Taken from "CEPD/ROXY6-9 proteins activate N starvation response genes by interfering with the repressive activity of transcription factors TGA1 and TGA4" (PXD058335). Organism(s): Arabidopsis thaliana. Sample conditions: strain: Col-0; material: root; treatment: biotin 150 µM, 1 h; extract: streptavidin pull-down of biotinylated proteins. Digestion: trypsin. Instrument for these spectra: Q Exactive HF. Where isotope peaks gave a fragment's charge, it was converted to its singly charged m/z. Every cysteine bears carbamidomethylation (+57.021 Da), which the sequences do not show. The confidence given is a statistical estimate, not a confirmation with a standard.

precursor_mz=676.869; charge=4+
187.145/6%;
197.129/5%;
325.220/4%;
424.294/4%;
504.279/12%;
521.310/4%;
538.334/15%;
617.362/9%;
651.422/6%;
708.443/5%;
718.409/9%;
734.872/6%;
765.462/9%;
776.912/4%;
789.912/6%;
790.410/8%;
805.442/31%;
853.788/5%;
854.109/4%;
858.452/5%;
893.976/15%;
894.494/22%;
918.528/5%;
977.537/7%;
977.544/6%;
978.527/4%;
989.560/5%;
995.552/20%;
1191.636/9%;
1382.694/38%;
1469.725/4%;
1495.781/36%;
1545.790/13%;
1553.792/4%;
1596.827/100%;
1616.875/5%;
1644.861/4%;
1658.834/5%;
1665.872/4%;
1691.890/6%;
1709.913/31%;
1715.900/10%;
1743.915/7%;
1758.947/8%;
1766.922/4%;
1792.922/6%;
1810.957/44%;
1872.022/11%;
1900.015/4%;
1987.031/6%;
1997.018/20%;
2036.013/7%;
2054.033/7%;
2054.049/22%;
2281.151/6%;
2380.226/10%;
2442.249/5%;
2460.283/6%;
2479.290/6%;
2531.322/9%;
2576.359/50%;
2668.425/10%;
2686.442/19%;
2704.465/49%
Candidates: not identified
Neutral mass: 2703.447 Da